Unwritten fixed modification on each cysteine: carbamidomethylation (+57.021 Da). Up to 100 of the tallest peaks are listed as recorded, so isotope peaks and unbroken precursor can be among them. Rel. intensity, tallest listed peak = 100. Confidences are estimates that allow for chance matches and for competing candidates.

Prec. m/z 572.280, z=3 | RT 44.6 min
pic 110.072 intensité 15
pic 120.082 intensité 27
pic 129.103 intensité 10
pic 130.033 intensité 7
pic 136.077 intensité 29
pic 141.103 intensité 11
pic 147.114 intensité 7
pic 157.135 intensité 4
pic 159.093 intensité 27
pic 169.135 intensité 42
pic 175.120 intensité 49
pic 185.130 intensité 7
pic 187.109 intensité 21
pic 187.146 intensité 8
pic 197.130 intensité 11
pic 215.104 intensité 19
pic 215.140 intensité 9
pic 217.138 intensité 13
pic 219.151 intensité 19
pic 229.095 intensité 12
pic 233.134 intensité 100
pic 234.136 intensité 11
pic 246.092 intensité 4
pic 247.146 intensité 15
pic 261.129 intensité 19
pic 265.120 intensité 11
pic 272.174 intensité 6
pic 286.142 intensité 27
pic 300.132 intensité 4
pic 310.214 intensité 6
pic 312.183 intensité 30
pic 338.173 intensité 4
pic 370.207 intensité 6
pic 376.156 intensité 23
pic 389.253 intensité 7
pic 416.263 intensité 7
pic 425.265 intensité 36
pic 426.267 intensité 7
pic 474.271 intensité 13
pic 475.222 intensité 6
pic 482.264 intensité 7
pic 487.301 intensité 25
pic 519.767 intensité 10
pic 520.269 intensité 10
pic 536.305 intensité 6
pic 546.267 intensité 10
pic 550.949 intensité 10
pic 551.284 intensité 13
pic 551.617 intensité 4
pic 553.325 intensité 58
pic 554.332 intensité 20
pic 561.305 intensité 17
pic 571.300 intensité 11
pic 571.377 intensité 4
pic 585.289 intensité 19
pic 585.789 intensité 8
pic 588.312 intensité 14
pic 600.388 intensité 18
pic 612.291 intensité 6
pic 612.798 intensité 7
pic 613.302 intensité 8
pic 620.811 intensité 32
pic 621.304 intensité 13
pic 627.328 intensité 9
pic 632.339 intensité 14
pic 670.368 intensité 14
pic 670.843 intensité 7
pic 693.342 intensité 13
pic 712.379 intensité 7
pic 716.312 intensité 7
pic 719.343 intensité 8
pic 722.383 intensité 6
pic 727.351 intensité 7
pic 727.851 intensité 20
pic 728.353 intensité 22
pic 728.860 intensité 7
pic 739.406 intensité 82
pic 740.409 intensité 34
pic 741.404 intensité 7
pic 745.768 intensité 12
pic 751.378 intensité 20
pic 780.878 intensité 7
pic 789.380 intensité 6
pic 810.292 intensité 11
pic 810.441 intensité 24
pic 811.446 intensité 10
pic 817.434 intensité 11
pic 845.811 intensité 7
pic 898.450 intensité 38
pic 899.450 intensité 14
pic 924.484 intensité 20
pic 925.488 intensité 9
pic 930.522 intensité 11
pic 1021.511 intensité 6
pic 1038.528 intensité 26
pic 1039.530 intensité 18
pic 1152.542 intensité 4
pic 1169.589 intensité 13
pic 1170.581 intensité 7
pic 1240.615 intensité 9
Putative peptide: M[+15.9949]IDVAMNNAWQLHR, near certain
Explained intensity: 62%; Backbone bonds with an ion: 12 of 13; Protein match: PiggyBac transposable element-derived protein 1 (PGBD1, Q96JS3); Position in protein: 766-779; Protein's organism: Homo sapiens; Residues whose order the peaks leave open: M1-I2
Peak labels: imm H = 110.072, imm W = 159.093, y1 = 175.120, internal DV-CO = 187.109, b2-CH4SO = 197.130, internal DV = 215.104, internal NN = 229.095, a2 = 233.134, a2 iso1 = 234.136, internal MN = 246.092, b2 = 261.129, internal DVA = 286.142, internal NNA = 300.132, y2 = 312.183, y5++ = 370.207, b3 = 376.156, y3 = 425.265, y3 iso1 = 426.267, b4 = 475.222, b5-CH4SO = 482.264, y8++ = 519.767, y8++ iso1 = 520.269, y4-NH3 = 536.305, b5 = 546.267, prec-CH4SO+++ = 550.949, prec-CH4SO+++ iso1 = 551.284, prec-CH4SO+++ iso2 = 551.617, y4 = 553.325, y4 iso1 = 554.332, y9++ = 585.289, y9++ iso1 = 585.789, y10-NH3++ = 612.291, y10-NH3++ iso1 = 612.798, b6-CH4SO = 613.302, y10++ = 620.811, y12-NH3++ = 719.343, y5-NH3 = 722.383, b7-CH4SO = 727.351, y12++ = 727.851, y12++ iso1 = 728.353, y12++ iso2 = 728.860, y5 = 739.406, y5 iso1 = 740.409, y6 = 810.441, y6 iso1 = 811.446, y7 = 924.484, y7 iso1 = 925.488, y8-NH3 = 1021.511, y8 = 1038.528, y8 iso1 = 1039.530, y9-NH3 = 1152.542, y10 = 1240.615

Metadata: Organism(s): Homo sapiens. Fragmentation = HCD.